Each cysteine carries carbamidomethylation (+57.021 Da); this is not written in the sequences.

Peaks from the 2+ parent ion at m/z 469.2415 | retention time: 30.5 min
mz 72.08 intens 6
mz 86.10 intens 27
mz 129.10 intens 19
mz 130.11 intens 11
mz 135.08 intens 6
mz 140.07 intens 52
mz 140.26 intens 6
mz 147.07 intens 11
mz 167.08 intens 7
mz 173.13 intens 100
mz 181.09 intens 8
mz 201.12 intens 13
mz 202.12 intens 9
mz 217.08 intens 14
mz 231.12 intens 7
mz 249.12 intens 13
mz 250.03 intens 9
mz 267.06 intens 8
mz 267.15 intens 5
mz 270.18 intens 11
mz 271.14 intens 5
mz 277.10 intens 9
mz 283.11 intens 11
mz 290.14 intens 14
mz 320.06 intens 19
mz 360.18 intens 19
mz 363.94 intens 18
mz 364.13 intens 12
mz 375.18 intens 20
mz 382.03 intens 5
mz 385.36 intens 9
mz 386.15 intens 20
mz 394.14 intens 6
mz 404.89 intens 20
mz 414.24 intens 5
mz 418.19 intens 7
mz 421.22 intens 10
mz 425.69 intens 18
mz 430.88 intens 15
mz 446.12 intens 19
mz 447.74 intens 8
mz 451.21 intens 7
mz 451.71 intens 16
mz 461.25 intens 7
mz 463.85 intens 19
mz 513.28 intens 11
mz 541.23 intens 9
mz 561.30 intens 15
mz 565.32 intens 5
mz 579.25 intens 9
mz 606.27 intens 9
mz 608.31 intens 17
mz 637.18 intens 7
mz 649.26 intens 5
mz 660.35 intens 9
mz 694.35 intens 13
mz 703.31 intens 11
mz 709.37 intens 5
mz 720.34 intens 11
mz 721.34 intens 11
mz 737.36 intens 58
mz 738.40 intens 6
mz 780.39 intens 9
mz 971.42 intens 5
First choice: SIEFK[+43.0058]DR (90%)
Modified residues: carbamylation on K5
Cleavages seen: 4 of 6
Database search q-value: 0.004
From protein: Chaperonin CPN60-2 (L484_015157, W9SB24)
Order not shown by the fragments: S1-I2, D6-R7
Explained peaks:
mz 72.08 intens 6 "?"
mz 86.10 intens 27 "immonium L/I"
mz 129.10 intens 19 "?"
mz 130.11 intens 11 "?"
mz 135.08 intens 6 "?"
mz 140.07 intens 52 "?"
mz 140.26 intens 6 "?"
mz 147.07 intens 11 "?"
mz 167.08 intens 7 "?"
mz 173.13 intens 100 "a2"
mz 181.09 intens 8 "?"
mz 201.12 intens 13 "b2"
mz 202.12 intens 9 "?"
mz 217.08 intens 14 "?"
mz 231.12 intens 7 "?"
mz 249.12 intens 13 "?"
mz 250.03 intens 9 "?"
mz 267.06 intens 8 "?"
mz 267.15 intens 5 "?"
mz 270.18 intens 11 "?"
mz 271.14 intens 5 "?"
mz 277.10 intens 9 "?"
mz 283.11 intens 11 "?"
mz 290.14 intens 14 "y2"
mz 320.06 intens 19 "?"
mz 360.18 intens 19 "y5-H2O++"
mz 363.94 intens 18 "?"
mz 364.13 intens 12 "?"
mz 375.18 intens 20 "?"
mz 382.03 intens 5 "?"
mz 385.36 intens 9 "?"
mz 386.15 intens 20 "?"
mz 394.14 intens 6 "?"
mz 404.89 intens 20 "?"
mz 414.24 intens 5 "?"
mz 418.19 intens 7 "?"
mz 421.22 intens 10 "?"
mz 425.69 intens 18 "?"
mz 430.88 intens 15 "?"
mz 446.12 intens 19 "?"
mz 447.74 intens 8 "?"
mz 451.21 intens 7 "?"
mz 451.71 intens 16 "?"
mz 461.25 intens 7 "y3"
mz 463.85 intens 19 "?"
mz 513.28 intens 11 "?"
mz 541.23 intens 9 "?"
mz 561.30 intens 15 "internal IEFK[+43.0058]"
mz 565.32 intens 5 "?"
mz 579.25 intens 9 "?"
mz 606.27 intens 9 "?"
mz 608.31 intens 17 "y4"
mz 637.18 intens 7 "?"
mz 649.26 intens 5 "?"
mz 660.35 intens 9 "?"
mz 694.35 intens 13 "?"
mz 703.31 intens 11 "?"
mz 709.37 intens 5 "?"
mz 720.34 intens 11 "y5-NH3"
mz 721.34 intens 11 "?"
mz 737.36 intens 58 "y5"
mz 738.40 intens 6 "?"
mz 780.39 intens 9 "?"
mz 971.42 intens 5 "?"

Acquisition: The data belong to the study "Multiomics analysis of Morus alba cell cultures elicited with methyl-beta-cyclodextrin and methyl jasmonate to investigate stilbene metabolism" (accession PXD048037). Sampled organism(s): Morus alba. Proteins were subjected to digestion with trypsin. Spectra were recorded on 6550 iFunnel Q-TOF LC/MS using CID fragmentation.